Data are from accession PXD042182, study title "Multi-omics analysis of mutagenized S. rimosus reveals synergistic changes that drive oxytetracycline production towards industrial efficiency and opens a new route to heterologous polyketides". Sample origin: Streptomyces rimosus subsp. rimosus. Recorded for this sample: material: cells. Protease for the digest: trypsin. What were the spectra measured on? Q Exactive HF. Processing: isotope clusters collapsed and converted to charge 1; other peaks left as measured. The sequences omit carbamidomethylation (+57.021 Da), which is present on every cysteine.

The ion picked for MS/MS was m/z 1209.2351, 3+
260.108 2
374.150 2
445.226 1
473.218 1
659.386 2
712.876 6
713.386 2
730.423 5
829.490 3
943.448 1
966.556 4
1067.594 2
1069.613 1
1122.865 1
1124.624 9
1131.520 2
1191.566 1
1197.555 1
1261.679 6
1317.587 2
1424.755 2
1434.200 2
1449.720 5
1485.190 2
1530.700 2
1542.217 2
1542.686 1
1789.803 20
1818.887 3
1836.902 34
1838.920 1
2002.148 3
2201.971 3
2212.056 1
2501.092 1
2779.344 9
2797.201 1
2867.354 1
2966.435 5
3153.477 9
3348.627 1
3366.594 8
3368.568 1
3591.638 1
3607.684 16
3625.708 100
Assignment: CVGGVADTSPGAWRPYDPAEDYHGTHVAGTIAAAR
Confidence: 90%
PTMs: only the fixed ones
Chemical formula: C157H233N47O51S
Precursor mass error: +0.8 ppm
Matched intensity: 81%
Bonds covered: 14 of 34
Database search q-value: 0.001
From protein: Thermophilic serine proteinase (SRIMR7_31970, A0ABY3Z8Z8)
Organism: Streptomyces rimosus
Neutral mass: 3624.683 Da
Stretches of unproven order: C1-V2, A6-S9, P10-R14, P15-D17, P18-D21, G29-R35
Labelled peaks: {"y7+": 659.386, "y8+": 730.423, "y9+": 829.490, "y10+": 966.556, "y11+": 1067.594, "y12+": 1124.624, "y13+": 1261.679, "y14+": 1424.755, "y14++": 712.876, "y18+": 1836.902, "y21+": 2212.056, "y26+": 2779.344, "y30+": 3153.477, "y33+": 3366.594, "y33+++": 1122.865, "b2+": 260.108, "b4+": 374.150, "b5+": 473.218, "b17+": 1789.803, "b21+": 2201.971, "b26+": 2797.201, "y18-H2O+": 1818.887, "y33-H2O+": 3348.627, "a5+": 445.226, "prec+": 3625.708}